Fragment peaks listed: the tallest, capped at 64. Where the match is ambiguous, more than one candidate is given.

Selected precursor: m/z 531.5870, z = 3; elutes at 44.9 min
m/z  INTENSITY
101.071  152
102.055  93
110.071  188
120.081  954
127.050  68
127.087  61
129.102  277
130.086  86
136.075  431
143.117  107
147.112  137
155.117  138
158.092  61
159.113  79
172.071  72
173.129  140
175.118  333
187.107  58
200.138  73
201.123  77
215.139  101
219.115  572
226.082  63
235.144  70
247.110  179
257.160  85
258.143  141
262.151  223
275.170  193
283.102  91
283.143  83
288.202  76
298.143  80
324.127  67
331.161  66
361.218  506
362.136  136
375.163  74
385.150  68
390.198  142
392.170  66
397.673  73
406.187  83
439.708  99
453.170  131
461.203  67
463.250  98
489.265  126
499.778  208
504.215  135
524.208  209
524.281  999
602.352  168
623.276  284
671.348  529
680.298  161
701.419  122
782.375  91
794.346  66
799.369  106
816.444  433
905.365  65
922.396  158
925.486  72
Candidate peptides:
1) GEHEAVGNQFYVSR (confident, 99%)
Mods: none
Chemical formula: C69H101N21O23
Theoretical neutral mass: 1591.7379 Da
Mass error: +0.8 ppm
Bonds covered: 11 of 13
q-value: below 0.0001
Protein match: ubiquitinyl hydrolase 1 (MARPO_0015s0043, A0A2R6XGL2)
Location: 672-685
Taxon: Marchantia polymorpha
Precursor neutral mass: 1591.739 Da
Order taken from the database: G1-H3
Peak identities: 101.071 = imm Q, 102.055 = imm E, 110.071 = imm H, 120.081 = imm F, 136.075 = imm Y, 158.092 = y1-NH3, 159.113 = VS-CO internal, 172.071 = GN internal, 175.118 = y1, 187.107 = VS internal, 262.151 = y2, 324.127 = b3, 361.218 = y3, 397.673 = b8 2+, 453.170 = b4, 524.208 = b5, 524.281 = y4, 623.276 = b6, 671.348 = y5, 680.298 = b7, 782.375 = y6-NH3, 794.346 = b8, 905.365 = b9-NH3, 922.396 = b9

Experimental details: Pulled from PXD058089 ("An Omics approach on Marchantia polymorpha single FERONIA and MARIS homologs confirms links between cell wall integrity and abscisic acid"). Material from Marchantia polymorpha was analysed. Conditions of this sample: run type: fraction series; material: thallus with rhizoids; pooled conditions: Tak-1, Tak-2, Mpfer-1, Mpmri-1; extract: strong cation exchange fractionation; fraction: SCX fraction 8. Proteolysis was carried out with trypsin. Setup: Q Exactive Plus, HCD.